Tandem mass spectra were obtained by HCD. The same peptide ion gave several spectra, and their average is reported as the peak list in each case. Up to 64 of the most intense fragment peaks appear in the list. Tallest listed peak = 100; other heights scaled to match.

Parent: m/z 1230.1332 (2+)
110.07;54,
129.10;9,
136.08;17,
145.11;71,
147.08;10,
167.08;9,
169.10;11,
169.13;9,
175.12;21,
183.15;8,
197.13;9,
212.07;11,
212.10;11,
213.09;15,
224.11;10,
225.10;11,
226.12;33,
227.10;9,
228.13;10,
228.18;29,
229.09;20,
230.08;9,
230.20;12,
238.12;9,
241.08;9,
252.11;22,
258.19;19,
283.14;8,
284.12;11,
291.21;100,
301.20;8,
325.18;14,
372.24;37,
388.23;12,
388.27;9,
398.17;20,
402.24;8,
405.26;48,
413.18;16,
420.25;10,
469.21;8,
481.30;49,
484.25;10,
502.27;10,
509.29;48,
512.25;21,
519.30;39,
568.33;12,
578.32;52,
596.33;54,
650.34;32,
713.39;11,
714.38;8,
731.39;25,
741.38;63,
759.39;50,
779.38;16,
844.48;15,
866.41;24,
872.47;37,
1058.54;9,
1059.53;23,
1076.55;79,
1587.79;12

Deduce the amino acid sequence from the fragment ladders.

The precursor, m/z 1230.1332 with charge state 2+, has neutral mass 2458.252 Da.

The y-ion series, read from the C-terminus, with a start of 19.018 (water plus a proton):
y1 291.21: +272.19 = K(+144.10)
y2 405.26: +114.05 = N
y3 519.30: +114.04 = N
y4 650.34: +131.04 = M
y5 779.38: +129.04 = E
y6 866.41: +87.03 = S
y8 1076.55: +210.14 = a mass that would fit L/I + P
y? 1587.79: +511.24 = unidentified residues
MH+ minus the last y ion: 871.47 = unidentified residues

The b series is read from the N-terminus and starts from a proton (1.007):
b1 258.19: +257.18 = L/I with the terminal +144.10
b2 372.24: +114.05 = N
b3 509.29: +137.05 = H
b4 596.33: +87.04 = S
b5 759.39: +163.06 = Y
b6 872.47: +113.08 = L/I

Sequence with mass gaps: [iTRAQ4plex]-LNHSYL<gap 511.24><gap 210.14>SEMNNK[iTRAQ4plex]. I and L are not distinguished.

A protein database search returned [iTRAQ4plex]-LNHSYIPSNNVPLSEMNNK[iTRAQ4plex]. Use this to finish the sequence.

- PSNNV: calculated 511.239, observed 511.24
- PL: calculated 210.137, observed 210.14
Its calculated mass is 2458.252 Da, and the precursor gives 2458.252.

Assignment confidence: confident
Labelled peaks: 291.21 y1 | 1076.55 y8 | 145.11 cleaved tag | 741.38 b5-H2O | 596.33 b4 | 110.07 Imm-H | 578.32 b4-H2O | 759.39 b5 | 481.30 a3 | 509.29 b3 | 405.26 y2 | 519.30 y3 | 872.47 b6 | 372.24 b2 | 650.34 y4 | 731.39 a5 | 866.41 y6 | 1059.53 y8-NH3 | 252.11 int NH | 512.25 int PSNNV | 229.09 int NN | 258.19 b1 | 136.08 Imm-Y | 779.38 y5 | 413.18 int PSNN | 844.48 a6 | 388.23 y2-NH3 | 568.33 a4 | 1587.79 y13 | 230.20 a1 | 225.10 int HS | 224.11 int NH-CO | 502.27 y3-NH3 | 1058.54 y8-H2O | 169.13 int VP-CO | 197.13 int VP